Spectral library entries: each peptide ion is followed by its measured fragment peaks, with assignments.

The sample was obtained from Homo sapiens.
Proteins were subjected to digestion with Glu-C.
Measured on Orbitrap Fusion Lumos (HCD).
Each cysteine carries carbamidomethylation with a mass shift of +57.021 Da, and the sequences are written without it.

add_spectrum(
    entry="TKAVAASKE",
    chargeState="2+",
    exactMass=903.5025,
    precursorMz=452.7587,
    mz=[84.0445, 84.0809, 86.0602, 86.0966, 102.0551, 110.0714, 114.0551, 129.1025, 130.0500, 130.0996, 136.0759, 143.1180, 148.0606, 155.1181, 171.1129, 173.1287, 178.2550, 185.1286, 186.1237, 195.1128, 198.1237, 200.1394, 212.1395, 216.1346, 226.1552, 228.1345, 230.1502, 242.1502, 245.1135, 259.0929, 276.1558, 283.1768, 287.1719, 301.1874, 313.1874, 327.2035, 356.2539, 363.1881, 400.2195, 400.2551, 402.7369, 411.7697, 413.2520, 420.7753, 434.2254, 473.2291, 494.3020, 505.2623, 506.2653, 524.3196, 529.3176, 567.0176, 567.3512, 567.6323, 567.9665, 584.3526, 595.8237, 604.3307, 605.3337, 658.3605, 675.3682, 676.3710, 712.4478, 756.4376],
    abundance=[744, 2321, 128, 1027, 528, 186, 138, 10000, 339, 183, 479, 231, 974, 247, 368, 193, 378, 180, 119, 154, 206, 129, 320, 1027, 166, 344, 1093, 515, 128, 178, 700, 279, 174, 477, 211, 218, 129, 516, 181, 123, 313, 203, 121, 187, 314, 549, 502, 497, 668, 181, 145, 178, 140, 511, 428, 266, 156, 285, 555, 163, 629, 1678, 148, 198],
    label=["immonium E-H2O", "immonium K-NH3", "", "", "immonium E", "", "", "", "y1-H2O", "", "", "", "y1", "", "", "", "", "", "", "", "", "", "b2-H2O", "", "", "", "b2", "", "", "", "y2", "b3-H2O", "", "b3", "", "", "", "y3", "", "b4", "", "", "", "", "y4", "", "", "y5", "", "b6-H2O", "", "", "", "", "", "", "", "y6", "", "", "y7", "", "", ""]
)
Est. probability: 0.99

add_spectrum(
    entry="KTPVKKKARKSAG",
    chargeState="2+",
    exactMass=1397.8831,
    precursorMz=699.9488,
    mz=[92.6932, 95.9483, 97.0975, 97.1575, 97.4736, 100.5153, 108.2605, 109.7377, 112.8954, 114.1973, 114.3422, 114.8928, 115.5944, 118.0569, 121.0621, 123.0677, 129.1019, 142.1606, 162.6418, 165.9577, 166.1930, 169.1333, 178.2475, 178.2549, 187.1146, 197.1281, 200.1392, 212.1389, 216.7183, 223.4116, 230.1497, 257.1974, 260.3250, 267.3688, 325.2237, 362.2043, 426.2690, 453.3171, 487.3167, 547.8654, 548.0962, 583.3993, 585.3773, 587.3549, 589.3392, 613.8821, 626.8964, 635.9012, 640.8934, 653.4302, 662.4327, 664.4411, 668.3078, 668.9286, 677.9368, 682.4493, 690.9431, 692.4081, 717.4381, 816.4702, 845.5322, 973.6271, 1045.6093, 1169.7476],
    abundance=[127, 128, 157, 157, 138, 155, 159, 135, 635, 133, 139, 268, 161, 148, 158, 188, 2168, 231, 203, 244, 239, 339, 344, 3621, 224, 362, 379, 399, 234, 230, 397, 329, 227, 282, 520, 355, 329, 326, 798, 292, 271, 523, 10000, 357, 482, 301, 932, 2342, 526, 265, 300, 284, 619, 308, 947, 332, 3340, 608, 1262, 390, 2084, 1499, 437, 2239],
    label=["", "", "", "", "", "", "", "", "", "", "", "", "", "", "", "", "", "", "", "", "", "int(PV-CO)", "", "", "", "int(PV)", "int(KA)", "b2-H2O", "", "", "b2", "int(KK)", "", "", "int(PVK)", "y4", "b4", "int(PVKK)", "y9++", "", "", "b10++", "y11++", "", "y6", "", "y12-H2O++", "y12++", "", "b12-H2O++", "b12++", "", "", "", "", "", "precursor-H2O++", "", "y7", "", "y8", "y9", "", "y11"]
)
Est. probability: 0.99

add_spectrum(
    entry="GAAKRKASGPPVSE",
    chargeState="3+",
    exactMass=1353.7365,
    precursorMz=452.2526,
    mz=[101.0711, 102.0552, 127.0868, 129.0661, 129.1025, 130.0501, 136.0759, 148.0607, 155.0817, 169.1338, 170.0450, 178.2531, 189.0872, 197.1287, 199.0715, 212.1396, 217.0821, 235.0928, 289.8438, 299.5193, 302.8473, 308.8510, 323.2083, 331.8703, 341.2020, 377.9016, 398.7437, 414.2463, 434.2625, 438.2339, 439.2728, 446.2503, 447.2697, 462.7729, 488.8054, 489.7969, 496.8039, 497.3027, 502.2938, 506.2892, 511.2991, 517.8219, 532.3223, 538.3243, 546.8361, 548.8092, 551.8281, 552.3268, 554.8167, 560.8333, 581.3464, 590.3501, 595.3441, 604.3495, 646.2979, 683.4312, 742.3447, 743.3467, 770.4641, 775.3389, 793.4681, 827.4842, 924.5358, 966.5852],
    abundance=[714, 912, 617, 696, 1512, 1698, 291, 7124, 629, 639, 382, 357, 643, 310, 510, 420, 2693, 10000, 325, 735, 300, 2825, 278, 1069, 662, 372, 1771, 1371, 343, 471, 272, 356, 849, 7310, 374, 880, 542, 845, 554, 456, 5044, 785, 278, 658, 6064, 364, 548, 568, 681, 8047, 255, 512, 938, 1904, 316, 339, 302, 312, 259, 305, 351, 597, 506, 333],
    label=["a2", "immonium E", "int(GP-CO)", "b2", "", "y1-H2O", "", "y1", "int(GP)", "int(PV-CO)", "", "", "", "int(PV)", "", "", "y2-H2O", "y2", "", "", "", "", "", "", "", "", "", "b9++", "", "", "", "precursor-H2O+++", "", "b10++", "", "", "", "", "b11-H2O++", "", "b11++", "", "", "", "", "", "b12-H2O++", "b12-H2O++ M+1", "", "b12++", "", "", "b13-H2O++", "b13++", "", "b7", "", "", "b8", "", "", "b9", "b10", ""]
)
Est. probability: 0.99

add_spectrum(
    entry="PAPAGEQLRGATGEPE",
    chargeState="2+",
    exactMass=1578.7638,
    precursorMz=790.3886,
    mz=[129.1024, 141.1024, 148.0606, 169.0974, 178.2495, 178.2595, 181.0976, 183.1495, 189.0873, 199.1080, 211.1445, 226.1190, 240.1346, 245.1137, 266.1503, 272.1250, 282.1821, 337.1877, 355.1619, 359.1571, 491.2602, 523.2532, 570.2948, 584.2928, 602.3291, 619.8112, 632.8191, 645.8464, 668.3391, 696.3699, 697.3405, 706.3456, 741.8653, 766.3490, 781.3965, 781.8945, 816.3864, 880.4635, 894.4434, 929.4700, 981.5096, 993.5125, 999.4866, 1006.5907, 1006.9279, 1038.5337, 1048.5560, 1057.5282, 1062.6233, 1062.9570, 1106.5955, 1139.5729, 1167.5769, 1186.5789, 1203.6495, 1238.6124, 1243.5923, 1246.2451, 1290.6765, 1307.6704, 1314.6301, 1335.6658, 1411.6827, 1482.7177],
    abundance=[432, 1915, 254, 2505, 309, 476, 255, 490, 208, 209, 451, 301, 303, 10000, 239, 206, 263, 388, 373, 251, 235, 197, 428, 1813, 696, 242, 595, 335, 703, 204, 529, 2639, 267, 900, 192, 386, 424, 309, 973, 371, 390, 662, 322, 508, 480, 302, 265, 571, 599, 473, 194, 440, 4907, 369, 1077, 590, 1527, 250, 228, 489, 844, 2898, 2097, 231],
    label=["", "a2", "y1", "b2", "", "", "", "", "", "", "", "int(PAG)", "int(APA)", "y2", "b3", "", "", "b4", "int(PAGE)", "int(ATGE)", "", "b6", "", "", "", "", "", "", "b14++", "", "y14-H2O++", "y14++", "y15++", "", "", "", "y8", "", "", "y9", "", "", "", "", "", "", "b11", "y10", "", "", "", "", "", "y11", "", "", "y12", "", "", "a14", "y13", "b14", "y14", "y15"]
)
Est. probability: 0.99